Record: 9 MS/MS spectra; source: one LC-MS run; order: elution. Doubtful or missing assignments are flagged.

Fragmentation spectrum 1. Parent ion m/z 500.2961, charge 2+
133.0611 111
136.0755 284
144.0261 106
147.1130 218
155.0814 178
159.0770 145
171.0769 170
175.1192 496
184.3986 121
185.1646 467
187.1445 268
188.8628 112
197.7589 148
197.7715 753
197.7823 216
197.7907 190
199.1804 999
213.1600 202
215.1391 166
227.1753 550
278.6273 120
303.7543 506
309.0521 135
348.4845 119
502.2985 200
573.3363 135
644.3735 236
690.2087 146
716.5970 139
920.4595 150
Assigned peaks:
147.1130: y1
502.2985: y5
573.3363: y6
644.3735: y7
227.1753: b2
199.1804: a2
Plausible peptides:
#1 LLEAAGANLK (prob. 0.90)

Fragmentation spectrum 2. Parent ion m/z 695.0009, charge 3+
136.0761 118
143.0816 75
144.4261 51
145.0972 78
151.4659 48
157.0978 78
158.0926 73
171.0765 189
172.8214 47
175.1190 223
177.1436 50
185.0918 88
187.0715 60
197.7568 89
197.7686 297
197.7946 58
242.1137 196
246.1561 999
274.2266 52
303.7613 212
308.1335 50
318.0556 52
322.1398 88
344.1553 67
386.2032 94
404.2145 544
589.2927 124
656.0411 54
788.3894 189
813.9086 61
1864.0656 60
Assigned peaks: -
Plausible peptides: unidentified

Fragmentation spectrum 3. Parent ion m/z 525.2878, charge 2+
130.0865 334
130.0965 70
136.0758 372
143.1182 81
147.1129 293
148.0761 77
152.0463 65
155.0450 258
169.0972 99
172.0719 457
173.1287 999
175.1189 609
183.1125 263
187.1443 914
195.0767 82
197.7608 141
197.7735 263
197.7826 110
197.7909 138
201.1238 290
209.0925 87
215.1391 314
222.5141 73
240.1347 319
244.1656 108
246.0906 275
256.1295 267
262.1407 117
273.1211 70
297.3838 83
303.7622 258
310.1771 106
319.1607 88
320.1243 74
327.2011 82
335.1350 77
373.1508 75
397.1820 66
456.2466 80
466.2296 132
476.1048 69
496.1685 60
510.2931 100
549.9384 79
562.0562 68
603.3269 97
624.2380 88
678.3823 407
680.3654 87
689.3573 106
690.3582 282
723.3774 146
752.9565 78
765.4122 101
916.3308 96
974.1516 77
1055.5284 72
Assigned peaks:
147.1129: y1
310.1771: y2
510.2931: y4
678.3823: y6
765.4122: y7
172.0719: b2
130.0865: y1-NH3
155.0450: b2-NH3
256.1295: internal SPA
136.0758: Y immonium
Plausible peptides:
#1 GNISPASLYK (prob. 0.90)

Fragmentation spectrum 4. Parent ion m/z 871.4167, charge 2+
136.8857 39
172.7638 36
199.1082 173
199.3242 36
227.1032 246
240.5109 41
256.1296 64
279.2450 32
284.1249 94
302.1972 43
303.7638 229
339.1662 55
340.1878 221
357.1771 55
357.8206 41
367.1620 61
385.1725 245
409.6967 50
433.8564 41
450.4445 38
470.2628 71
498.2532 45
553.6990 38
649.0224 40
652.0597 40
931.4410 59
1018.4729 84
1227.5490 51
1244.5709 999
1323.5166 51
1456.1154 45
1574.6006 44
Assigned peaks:
931.4410: y9
1018.4729: y10
1244.5709: y12
256.1296: b3
385.1725: b4
498.2532: b5
1227.5490: y12-NH3
367.1620: b4-H2O
357.1771: a4
470.2628: a5
199.1082: internal PE-CO
227.1032: internal PE
284.1249: internal GPE
340.1878: internal PEI
Plausible peptides:
#1 TGPEIPESGPSAGVC(cam)QR (prob. 0.90)

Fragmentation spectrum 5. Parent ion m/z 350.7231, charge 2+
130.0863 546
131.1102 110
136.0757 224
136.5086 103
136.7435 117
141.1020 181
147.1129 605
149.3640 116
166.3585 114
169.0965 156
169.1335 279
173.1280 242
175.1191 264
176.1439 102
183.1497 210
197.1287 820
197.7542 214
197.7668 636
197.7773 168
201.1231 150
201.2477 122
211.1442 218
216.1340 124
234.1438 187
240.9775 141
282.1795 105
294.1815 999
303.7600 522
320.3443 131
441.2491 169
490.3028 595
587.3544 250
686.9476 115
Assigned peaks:
147.1129: y1
490.3028: y5
587.3544: y6
294.1815: y6++
211.1442: b2
282.1795: b3
130.0863: y1-NH3
183.1497: a2
441.2491: internal PAGSK
Plausible peptides:
#1 IPAGSKK (prob. 0.55)

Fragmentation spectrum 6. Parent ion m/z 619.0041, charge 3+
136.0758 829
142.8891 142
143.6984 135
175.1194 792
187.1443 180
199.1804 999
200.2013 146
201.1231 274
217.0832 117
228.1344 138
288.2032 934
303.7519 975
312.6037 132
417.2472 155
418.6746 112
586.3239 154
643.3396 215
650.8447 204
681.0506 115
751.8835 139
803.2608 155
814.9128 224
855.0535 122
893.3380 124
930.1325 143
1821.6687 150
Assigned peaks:
175.1194: y1
288.2032: y2
417.2472: y3
643.3396: y5
586.3239: y10++
650.8447: y11++
814.9128: y14++
199.1804: a2
217.0832: internal ES
Plausible peptides:
#1 ILQAEESTARLPEEIR (prob. 0.90)

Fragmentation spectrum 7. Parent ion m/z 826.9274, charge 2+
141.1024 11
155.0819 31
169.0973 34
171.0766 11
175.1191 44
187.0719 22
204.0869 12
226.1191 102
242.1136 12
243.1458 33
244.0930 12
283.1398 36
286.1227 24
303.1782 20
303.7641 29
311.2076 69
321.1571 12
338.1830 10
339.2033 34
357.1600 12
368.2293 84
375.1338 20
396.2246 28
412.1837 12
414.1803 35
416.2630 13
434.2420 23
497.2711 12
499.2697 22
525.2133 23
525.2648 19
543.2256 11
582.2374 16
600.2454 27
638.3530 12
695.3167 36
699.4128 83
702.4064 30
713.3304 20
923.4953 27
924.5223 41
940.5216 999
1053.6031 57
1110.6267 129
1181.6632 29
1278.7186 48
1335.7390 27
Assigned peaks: -
Plausible peptides: unknown

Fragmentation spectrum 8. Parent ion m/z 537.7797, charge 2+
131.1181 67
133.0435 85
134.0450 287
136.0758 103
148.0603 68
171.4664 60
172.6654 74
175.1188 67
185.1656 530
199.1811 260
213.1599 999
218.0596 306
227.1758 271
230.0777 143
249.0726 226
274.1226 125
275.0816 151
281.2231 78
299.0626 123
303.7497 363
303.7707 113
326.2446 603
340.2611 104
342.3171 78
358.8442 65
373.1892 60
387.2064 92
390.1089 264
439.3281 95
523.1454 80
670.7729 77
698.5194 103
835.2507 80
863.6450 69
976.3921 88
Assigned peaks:
134.0450: y1
249.0726: y2
523.1454: y5
213.1599: b2
326.2446: b3
439.3281: b4
185.1656: a2
199.1811: internal LL-CO
218.0596: internal C(cam)G
227.1758: internal LL
230.0777: internal GGD
274.1226: internal LC(cam)
275.0816: internal C(cam)GG
340.2611: internal LLI
387.2064: internal ILC(cam)
390.1089: internal C(cam)GGD
133.0435: C(cam) immonium
Plausible peptides:
#1 VLLILC(cam)GGDD (prob. 0.99)

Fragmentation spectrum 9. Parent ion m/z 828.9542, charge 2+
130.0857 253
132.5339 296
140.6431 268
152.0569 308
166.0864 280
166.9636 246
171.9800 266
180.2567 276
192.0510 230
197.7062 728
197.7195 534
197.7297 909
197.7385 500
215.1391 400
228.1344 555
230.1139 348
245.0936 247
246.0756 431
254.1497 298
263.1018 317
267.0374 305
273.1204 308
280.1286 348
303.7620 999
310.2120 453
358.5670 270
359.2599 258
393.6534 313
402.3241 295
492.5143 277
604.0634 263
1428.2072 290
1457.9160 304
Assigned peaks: -
Plausible peptides: unknown

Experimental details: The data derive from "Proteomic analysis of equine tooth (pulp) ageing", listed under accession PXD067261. Organism: Equus caballus. Sample conditions: material: dental pulp of cheek tooth; extract: guanidine hydrochloride extract. Digestion of the proteins employed trypsin. Instrument | Q Exactive HF.